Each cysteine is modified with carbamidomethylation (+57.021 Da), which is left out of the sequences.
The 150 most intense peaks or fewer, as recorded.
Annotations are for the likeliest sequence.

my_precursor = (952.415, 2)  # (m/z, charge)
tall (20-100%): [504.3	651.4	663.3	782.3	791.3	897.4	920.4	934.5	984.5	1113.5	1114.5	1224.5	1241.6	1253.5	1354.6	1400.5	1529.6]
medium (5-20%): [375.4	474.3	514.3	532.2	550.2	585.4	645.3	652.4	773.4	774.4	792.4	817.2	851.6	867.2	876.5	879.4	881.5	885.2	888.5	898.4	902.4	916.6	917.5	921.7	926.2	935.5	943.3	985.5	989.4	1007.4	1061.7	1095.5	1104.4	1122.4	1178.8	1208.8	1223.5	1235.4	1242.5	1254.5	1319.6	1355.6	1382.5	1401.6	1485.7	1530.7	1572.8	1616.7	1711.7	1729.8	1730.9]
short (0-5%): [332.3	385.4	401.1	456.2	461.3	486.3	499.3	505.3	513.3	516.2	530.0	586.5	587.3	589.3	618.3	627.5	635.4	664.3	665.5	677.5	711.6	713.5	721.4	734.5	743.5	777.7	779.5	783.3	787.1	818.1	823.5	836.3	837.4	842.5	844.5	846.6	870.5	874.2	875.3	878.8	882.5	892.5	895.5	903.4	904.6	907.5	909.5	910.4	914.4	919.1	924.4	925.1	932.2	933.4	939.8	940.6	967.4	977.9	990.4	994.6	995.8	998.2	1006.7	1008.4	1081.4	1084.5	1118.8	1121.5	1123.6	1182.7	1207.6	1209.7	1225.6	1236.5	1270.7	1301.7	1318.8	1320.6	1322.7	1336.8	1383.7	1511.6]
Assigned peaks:
375.4	y3
504.3	y4
651.4	y5
782.3	y6
897.4	y7
984.5	y8
1113.5	y9
1241.6	y10
1354.6	y11
1485.7	y12
1572.8	y13
851.6	y14^2+
550.2	b5
663.3	b6
791.3	b7
920.4	b8
1007.4	b9
1122.4	b10
1253.5	b11
1400.5	b12
1529.6	b13
1616.7	b14
1729.8	b15
879.4	y7-H2O
967.4	y8-NH3
1095.5	y9-H2O
1223.5	y10-H2O
1224.5	y10-NH3
401.1	b4-H2O
532.2	b5-H2O
645.3	b6-H2O
773.4	b7-H2O
902.4	b8-H2O
989.4	b9-H2O
1104.4	b10-H2O
1235.4	b11-H2O
1382.5	b12-H2O
1511.6	b13-H2O
1711.7	b15-H2O
943.3	prec-H2O^2+
505.3	y4 13C
652.4	y5 13C
664.3	b6 13C
783.3	y6 13C
792.4	b7 13C
898.4	y7 13C
985.5	y8 13C
1008.4	b9 13C
1114.5	y9 13C
1123.6	b10 13C
1225.6	y10-NH3 13C
1242.5	y10 13C
1254.5	b11 13C
1355.6	y11 13C
1383.7	b12-H2O 13C
1401.6	b12 13C
1530.7	b13 13C
1730.9	b15 13C
Likeliest peptide: AMESMLQESDMFESLR - 99%
Mods: none
Monoisotopic mass: 1902.8162 Da
Explained intensity: 71%
Backbone bonds with an ion: 14 of 15
Measured neutral mass: 1902.815 Da
Residues the ladder does not order: A1-M2

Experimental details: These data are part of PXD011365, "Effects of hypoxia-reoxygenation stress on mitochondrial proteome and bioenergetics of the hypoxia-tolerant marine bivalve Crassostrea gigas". Sample from Magallana gigas. The proteins were cleaved with trypsin. MS/MS fragmentation: CID. Expect fragment mass errors of up to 0.5 m/z.